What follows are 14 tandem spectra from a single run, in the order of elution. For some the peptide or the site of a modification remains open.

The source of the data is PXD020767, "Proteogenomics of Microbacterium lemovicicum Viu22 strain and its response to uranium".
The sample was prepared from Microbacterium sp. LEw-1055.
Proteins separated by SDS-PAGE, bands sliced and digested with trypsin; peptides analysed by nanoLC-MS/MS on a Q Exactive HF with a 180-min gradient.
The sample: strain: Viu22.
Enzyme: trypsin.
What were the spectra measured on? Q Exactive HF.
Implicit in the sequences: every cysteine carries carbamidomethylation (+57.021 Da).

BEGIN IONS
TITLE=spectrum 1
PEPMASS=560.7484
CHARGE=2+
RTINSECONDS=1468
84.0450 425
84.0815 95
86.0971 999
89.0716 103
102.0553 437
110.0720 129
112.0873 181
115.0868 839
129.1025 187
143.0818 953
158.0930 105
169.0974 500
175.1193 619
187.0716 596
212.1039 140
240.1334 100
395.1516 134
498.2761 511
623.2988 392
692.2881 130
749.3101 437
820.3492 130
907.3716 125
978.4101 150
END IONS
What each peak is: 84.0450 (immonium E-H2O), 102.0553 (immonium E), 115.0868 (a2), 143.0818 (b2), 240.1334 (int. APA), 395.1516 (y4), 692.2881 (y7), 749.3101 (y8), 820.3492 (y9), 907.3716 (y10), 978.4101 (y11)
Peptide call: AAASAGPEAPAEG + a sodium ion in place of a proton (+21.982 Da) (site open) [90%]

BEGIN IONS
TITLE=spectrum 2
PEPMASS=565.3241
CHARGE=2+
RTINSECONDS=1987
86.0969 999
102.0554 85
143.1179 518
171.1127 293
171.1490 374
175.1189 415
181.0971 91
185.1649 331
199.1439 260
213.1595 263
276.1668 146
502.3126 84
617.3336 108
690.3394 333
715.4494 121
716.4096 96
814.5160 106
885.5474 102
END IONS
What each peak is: 86.0969 (immonium L/I), 102.0554 (immonium E), 143.1179 (a2), 171.1127 (b2), 175.1189 (y1), 185.1649 (int. LV-CO), 213.1595 (int. LV), 502.3126 (y4), 617.3336 (y5), 716.4096 (y6)
Peptide call: GLELVDQAKR with an M+1 precursor [95%]
Matched intensity: 68%
Bonds covered: 5 of 9

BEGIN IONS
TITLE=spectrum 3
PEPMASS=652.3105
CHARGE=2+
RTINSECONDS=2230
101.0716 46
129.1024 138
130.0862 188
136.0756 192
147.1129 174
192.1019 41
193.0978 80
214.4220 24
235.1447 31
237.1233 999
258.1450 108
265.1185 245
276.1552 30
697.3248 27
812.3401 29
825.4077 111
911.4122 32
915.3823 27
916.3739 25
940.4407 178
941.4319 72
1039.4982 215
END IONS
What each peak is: 129.1024 (y1-H2O), 130.0862 (y1-NH3), 136.0756 (immonium Y), 147.1129 (y1), 237.1233 (a2), 258.1450 (y2-H2O), 265.1185 (b2), 276.1552 (y2), 915.3823 (b9), 940.4407 (y9), 1039.4982 (y10)
Peptide call: TYVDGANTALEK, carrying a sodium ion in place of a proton (+21.982 Da) at an undetermined site [40%]

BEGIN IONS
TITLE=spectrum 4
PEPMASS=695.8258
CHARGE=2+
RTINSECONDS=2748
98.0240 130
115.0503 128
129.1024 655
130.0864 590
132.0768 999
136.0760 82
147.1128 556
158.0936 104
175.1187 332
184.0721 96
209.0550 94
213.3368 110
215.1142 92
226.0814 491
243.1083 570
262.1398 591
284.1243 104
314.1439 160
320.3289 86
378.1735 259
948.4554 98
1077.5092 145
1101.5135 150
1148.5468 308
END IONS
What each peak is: 129.1024 (y1-H2O), 130.0864 (y1-NH3), 136.0760 (immonium Y), 147.1128 (y1), 215.1142 (a2), 226.0814 (b2-NH3), 243.1083 (b2), 284.1243 (y2), 314.1439 (b3), 948.4554 (y8), 1077.5092 (y9), 1148.5468 (y10)
Peptide call: NQAETLSYSIDK with a sodium ion in place of a proton (+21.982 Da); the site is not settled [40%]

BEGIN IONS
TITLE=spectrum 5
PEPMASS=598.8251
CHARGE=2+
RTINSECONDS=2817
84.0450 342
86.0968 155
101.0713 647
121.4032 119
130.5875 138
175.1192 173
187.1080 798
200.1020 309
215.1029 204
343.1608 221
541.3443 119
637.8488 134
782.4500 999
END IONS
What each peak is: 84.0450 (immonium Q-NH3), 86.0968 (immonium L/I), 101.0713 (immonium Q), 175.1192 (y1), 187.1080 (a2), 200.1020 (int. QA), 215.1029 (b2), 343.1608 (b3), 541.3443 (y5), 782.4500 (y8)
Peptide call: DVQAPGSPVLGR with an M+1 precursor [90%]
Matched intensity: 91%
Bonds covered: 5 of 11

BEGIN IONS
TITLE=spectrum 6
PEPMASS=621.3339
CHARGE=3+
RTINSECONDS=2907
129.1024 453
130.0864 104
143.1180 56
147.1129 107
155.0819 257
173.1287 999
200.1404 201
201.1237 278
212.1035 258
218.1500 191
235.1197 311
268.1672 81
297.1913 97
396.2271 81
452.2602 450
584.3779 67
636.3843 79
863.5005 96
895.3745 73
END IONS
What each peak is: 129.1024 (y1-H2O), 130.0864 (y1-NH3), 147.1129 (y1), 200.1404 (y2-H2O), 201.1237 (y2-NH3), 212.1035 (int. PGG), 218.1500 (y2), 268.1672 (int. GLP), 396.2271 (int. PGGIA), 452.2602 (y4), 636.3843 (y6), 863.5005 (y9)
Peptide call: EQKDETGLPGGIAIPHAK with an M+1 precursor [90%]
Matched intensity: 56%
Bonds covered: 5 of 17

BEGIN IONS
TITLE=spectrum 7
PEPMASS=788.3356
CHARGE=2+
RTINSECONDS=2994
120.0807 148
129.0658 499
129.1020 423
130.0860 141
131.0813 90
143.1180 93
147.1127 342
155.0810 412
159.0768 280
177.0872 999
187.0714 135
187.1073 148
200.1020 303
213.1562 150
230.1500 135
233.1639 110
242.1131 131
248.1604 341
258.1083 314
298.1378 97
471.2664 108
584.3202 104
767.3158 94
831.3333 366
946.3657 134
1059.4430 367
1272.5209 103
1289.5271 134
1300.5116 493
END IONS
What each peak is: 129.0658 (b2), 159.0768 (y2-H2O), 177.0872 (y2), 187.1073 (int. VS), 200.1020 (b3), 831.3333 (y8), 946.3657 (y9), 1059.4430 (y10), 1272.5209 (a13), 1289.5271 (y12), 1300.5116 (b13)
Peptide call: AGASTELDTSSEEVSA plus a sodium ion in place of a proton (+21.982 Da), site not determined [90%]

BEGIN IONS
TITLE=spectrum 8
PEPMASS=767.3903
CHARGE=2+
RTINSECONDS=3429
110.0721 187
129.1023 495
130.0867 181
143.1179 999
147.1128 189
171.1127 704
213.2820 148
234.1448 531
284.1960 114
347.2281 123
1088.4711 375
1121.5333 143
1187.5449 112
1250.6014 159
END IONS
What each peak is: 110.0721 (immonium H), 129.1023 (y1-H2O), 130.0867 (y1-NH3), 143.1179 (a2), 147.1128 (y1), 171.1127 (b2), 234.1448 (y2), 284.1960 (b3), 347.2281 (y3), 1088.4711 (b10), 1121.5333 (y10), 1187.5449 (b11)
Peptide call: AVLECAGIHDVLSK with a sodium ion in place of a proton (+21.982 Da) (unlocalised) [90%]

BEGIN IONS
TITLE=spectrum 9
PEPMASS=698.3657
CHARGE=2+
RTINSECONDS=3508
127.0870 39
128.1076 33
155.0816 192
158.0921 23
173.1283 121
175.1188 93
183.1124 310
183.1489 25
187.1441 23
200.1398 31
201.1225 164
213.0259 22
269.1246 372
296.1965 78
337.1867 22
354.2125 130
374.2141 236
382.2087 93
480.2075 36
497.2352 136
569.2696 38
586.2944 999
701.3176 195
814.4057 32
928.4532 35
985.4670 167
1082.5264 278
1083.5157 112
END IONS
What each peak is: 127.0870 (int. PG-CO), 155.0816 (int. PG), 158.0921 (y1-NH3), 173.1283 (a2), 175.1188 (y1), 183.1124 (b2-H2O), 201.1225 (b2), 269.1246 (int. PGN), 296.1965 (b3-H2O), 374.2141 (y3), 382.2087 (int. LPGN), 497.2352 (int. PGNID), 569.2696 (y5-NH3), 586.2944 (y5), 701.3176 (y6), 814.4057 (y7), 928.4532 (y8), 985.4670 (y9), 1082.5264 (y10)
Peptide call: VTLPGNIDPDQAR [99%]
Error: +1.0 ppm
Matched intensity: 89%
Bonds covered: 9 of 12
Peptide ends: one end was not made by the enzyme

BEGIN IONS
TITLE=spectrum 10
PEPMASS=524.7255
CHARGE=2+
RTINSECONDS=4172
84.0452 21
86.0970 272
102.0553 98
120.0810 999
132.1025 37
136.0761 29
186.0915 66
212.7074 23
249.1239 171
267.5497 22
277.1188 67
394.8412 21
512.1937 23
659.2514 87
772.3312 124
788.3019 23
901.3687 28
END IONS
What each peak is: 84.0452 (immonium E-H2O), 86.0970 (immonium L/I), 102.0553 (immonium E), 120.0810 (immonium F), 132.1025 (y1), 249.1239 (a2), 277.1188 (b2), 772.3312 (y7), 788.3019 (b7), 901.3687 (y8)
Peptide call: FESSSIDEI, carrying a sodium ion in place of a proton (+21.982 Da) at an undetermined site [90%]

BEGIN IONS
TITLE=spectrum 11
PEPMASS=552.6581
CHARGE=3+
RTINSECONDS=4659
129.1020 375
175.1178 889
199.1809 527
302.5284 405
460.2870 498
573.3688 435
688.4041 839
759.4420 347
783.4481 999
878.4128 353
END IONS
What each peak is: 175.1178 (y1), 460.2870 (y4), 573.3688 (y5), 688.4041 (y6), 759.4420 (y7), 783.4481 (b7)
Peptide call: QRIITGNLADLIATR with an M+1 precursor [90%]
Matched intensity: 71%
Bonds covered: 6 of 14

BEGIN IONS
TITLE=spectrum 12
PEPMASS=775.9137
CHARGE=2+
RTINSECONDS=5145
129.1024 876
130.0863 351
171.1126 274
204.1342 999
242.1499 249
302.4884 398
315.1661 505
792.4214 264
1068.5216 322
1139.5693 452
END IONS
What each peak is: 129.1024 (y1-H2O), 130.0863 (y1-NH3), 171.1126 (b2), 204.1342 (y2), 242.1499 (int. IQ), 792.4214 (y7), 1139.5693 (y10)
Peptide call: LGIQAFEPQLVEGK and a sodium ion in place of a proton (+21.982 Da), position not fixed by the fragments [40%]

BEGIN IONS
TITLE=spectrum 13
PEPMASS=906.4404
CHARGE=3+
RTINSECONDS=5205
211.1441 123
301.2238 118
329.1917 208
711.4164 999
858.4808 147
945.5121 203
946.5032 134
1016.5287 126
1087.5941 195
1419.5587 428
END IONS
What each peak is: 211.1441 (int. PI), 329.1917 (y3), 711.4164 (y7), 858.4808 (y8), 945.5121 (y9), 1087.5941 (y11), 1419.5587 (b13)
Peptide call: MADEADSRDVVDDPIAASFPATIPGR with an M+1 precursor [60%]

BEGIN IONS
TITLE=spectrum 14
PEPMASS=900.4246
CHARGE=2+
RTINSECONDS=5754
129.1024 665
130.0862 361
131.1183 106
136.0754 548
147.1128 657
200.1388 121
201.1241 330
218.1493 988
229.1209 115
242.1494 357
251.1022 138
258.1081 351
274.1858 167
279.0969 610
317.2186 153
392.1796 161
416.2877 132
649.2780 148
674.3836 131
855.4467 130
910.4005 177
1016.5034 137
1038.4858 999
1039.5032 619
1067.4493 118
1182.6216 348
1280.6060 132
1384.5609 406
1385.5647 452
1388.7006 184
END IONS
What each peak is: 129.1024 (y1-H2O), 130.0862 (y1-NH3), 136.0754 (immonium Y), 147.1128 (y1), 200.1388 (y2-H2O), 201.1241 (y2-NH3), 218.1493 (y2), 242.1494 (int. IQ), 251.1022 (a2), 258.1081 (int. QE), 279.0969 (b2), 317.2186 (y3), 392.1796 (b3), 416.2877 (y4), 649.2780 (b5), 1038.4858 (y10), 1067.4493 (b9), 1280.6060 (y12), 1384.5609 (b12), 1385.5647 (b12 13C)
Peptide call: YDIQEIPADMADVVAK and a sodium ion in place of a proton (+21.982 Da), position not fixed by the fragments [90%]